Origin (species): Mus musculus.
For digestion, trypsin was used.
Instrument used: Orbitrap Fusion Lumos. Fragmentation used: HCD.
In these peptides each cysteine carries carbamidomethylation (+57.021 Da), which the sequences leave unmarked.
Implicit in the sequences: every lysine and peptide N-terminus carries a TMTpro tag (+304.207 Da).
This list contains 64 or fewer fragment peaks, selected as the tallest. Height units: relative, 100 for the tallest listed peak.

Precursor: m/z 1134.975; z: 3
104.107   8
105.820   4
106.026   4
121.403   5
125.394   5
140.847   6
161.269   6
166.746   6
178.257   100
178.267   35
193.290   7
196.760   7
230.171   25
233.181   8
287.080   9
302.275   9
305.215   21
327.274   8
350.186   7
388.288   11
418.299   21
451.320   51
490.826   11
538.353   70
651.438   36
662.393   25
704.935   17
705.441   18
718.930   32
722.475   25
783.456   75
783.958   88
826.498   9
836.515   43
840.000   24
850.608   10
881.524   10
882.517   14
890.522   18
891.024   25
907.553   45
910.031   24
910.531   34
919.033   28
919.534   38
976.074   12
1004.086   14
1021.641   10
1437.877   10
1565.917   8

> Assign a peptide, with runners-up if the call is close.
IKEEGTGIELTGIGSCEIANALSK 99%

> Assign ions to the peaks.
intact tag 305.215, b1 418.299, y1 451.320, y2 538.353, y3 651.438, b7++ 662.393, y4-NH3 705.441, b8++ 718.930, y4 722.475, b9++ 783.456, b9++ isotope 783.958, y5 836.515, b10++ 840.000, b2 850.608, b11-H2O++ 881.524, b11++ 890.522, b11++ isotope 891.024, y6 907.553, b12-H2O++ 910.031, b12-H2O++ isotope 910.531, b12++ 919.033, b12++ isotope 919.534, b14++ 1004.086, b9 1565.917